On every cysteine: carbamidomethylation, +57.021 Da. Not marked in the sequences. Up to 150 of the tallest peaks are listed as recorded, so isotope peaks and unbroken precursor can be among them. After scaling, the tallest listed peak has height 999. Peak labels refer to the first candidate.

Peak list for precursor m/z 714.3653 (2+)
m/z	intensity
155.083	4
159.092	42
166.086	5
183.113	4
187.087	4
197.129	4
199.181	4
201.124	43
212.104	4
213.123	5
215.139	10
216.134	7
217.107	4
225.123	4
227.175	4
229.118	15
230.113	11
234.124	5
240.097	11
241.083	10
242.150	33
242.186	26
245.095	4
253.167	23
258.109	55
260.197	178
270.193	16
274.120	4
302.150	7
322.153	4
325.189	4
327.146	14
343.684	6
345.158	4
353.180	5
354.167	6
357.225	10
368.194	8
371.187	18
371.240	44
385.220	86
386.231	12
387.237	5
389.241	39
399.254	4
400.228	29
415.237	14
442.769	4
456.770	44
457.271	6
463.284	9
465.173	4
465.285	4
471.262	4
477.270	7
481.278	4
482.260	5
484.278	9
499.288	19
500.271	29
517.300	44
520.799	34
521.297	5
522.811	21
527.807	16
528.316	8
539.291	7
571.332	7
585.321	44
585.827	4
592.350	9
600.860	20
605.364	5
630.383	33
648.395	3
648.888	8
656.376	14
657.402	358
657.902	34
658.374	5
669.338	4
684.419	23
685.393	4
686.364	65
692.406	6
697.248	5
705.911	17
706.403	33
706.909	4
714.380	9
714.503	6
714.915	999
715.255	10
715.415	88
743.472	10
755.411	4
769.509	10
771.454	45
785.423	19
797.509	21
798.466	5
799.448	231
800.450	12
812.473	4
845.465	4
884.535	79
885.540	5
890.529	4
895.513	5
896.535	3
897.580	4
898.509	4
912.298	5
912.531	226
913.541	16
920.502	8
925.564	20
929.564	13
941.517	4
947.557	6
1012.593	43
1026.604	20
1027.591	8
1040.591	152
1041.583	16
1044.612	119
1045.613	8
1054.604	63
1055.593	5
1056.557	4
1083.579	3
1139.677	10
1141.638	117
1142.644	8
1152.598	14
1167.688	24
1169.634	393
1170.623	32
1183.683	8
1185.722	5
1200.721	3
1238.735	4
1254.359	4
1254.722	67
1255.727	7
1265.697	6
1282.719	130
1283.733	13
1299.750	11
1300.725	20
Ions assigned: imm. W 159.09 | y1 166.09 | b3-H2O 327.15 | b3 345.16 | y4 477.27 | y5 605.36 | y8 920.50 | y9 1083.58
Plausible peptides:
  ASWYDLSKPTLF | toss-up

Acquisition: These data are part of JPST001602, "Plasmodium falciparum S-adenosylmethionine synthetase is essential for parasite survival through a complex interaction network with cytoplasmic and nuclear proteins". The sample: organism: Plasmodium falciparum; strain: NF54; extract: streptavidin pull-down of biotinylated proteins; method: nanoLC-MS/MS Orbitrap Exploris 480 DDA positive mode. Protein cleavage by trypsin. Fragmentation by HCD.